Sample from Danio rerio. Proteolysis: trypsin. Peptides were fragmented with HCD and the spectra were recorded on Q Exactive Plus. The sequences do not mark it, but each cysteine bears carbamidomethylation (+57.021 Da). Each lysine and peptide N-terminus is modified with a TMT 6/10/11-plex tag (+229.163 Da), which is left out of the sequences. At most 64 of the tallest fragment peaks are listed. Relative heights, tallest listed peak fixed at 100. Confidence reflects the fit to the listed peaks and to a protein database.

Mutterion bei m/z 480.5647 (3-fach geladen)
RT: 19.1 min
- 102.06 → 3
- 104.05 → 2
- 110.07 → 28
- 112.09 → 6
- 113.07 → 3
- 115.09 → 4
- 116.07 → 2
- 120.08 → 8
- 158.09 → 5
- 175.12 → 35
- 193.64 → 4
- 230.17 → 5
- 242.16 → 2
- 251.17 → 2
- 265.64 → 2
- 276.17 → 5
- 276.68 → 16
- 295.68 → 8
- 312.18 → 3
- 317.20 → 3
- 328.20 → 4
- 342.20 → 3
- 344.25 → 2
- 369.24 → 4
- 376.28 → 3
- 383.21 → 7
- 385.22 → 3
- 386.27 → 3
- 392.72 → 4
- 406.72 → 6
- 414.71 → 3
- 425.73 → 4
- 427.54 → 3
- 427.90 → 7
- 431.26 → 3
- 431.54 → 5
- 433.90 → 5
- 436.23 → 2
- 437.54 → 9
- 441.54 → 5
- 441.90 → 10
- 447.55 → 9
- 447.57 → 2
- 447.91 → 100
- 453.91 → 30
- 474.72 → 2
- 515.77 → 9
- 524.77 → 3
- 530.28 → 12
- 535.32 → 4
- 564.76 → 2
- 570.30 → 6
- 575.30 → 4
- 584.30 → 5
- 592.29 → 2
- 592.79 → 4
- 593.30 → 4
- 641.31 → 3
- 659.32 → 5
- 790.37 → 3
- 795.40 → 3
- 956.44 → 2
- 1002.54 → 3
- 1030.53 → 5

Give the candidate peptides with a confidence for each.
RPS[Phospho]MEFAHR
Conf.: very high, 99%

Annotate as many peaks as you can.
447.91: parent-H3PO4+++ | 175.12: y1 | 110.07: immonium H | 276.68: b3-H3PO4++ | 530.28: y4 | 515.77: b7-H3PO4++ | 120.08: immonium F | 383.21: y3 | 112.09: immonium R-NH3 | 406.72: b5-H3PO4++ | 1030.53: b7-H3PO4 | 230.17: cleaved tag | 659.32: y5 | 584.30: b8-H3PO4++ | 158.09: y1-NH3 | 193.64: b1++ | 102.06: immonium E | 312.18: y2 | 790.37: y6 | 342.20: b4-H3PO4++ | 386.27: b1 | 641.31: y5-H2O | 242.16: b2++ | 104.05: immonium M | 265.64: y4++ | 956.44: y8-H3PO4 | 564.76: b7++

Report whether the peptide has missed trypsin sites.
There are none.

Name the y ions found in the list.
y1, y2, y3, y4, y5 and y6.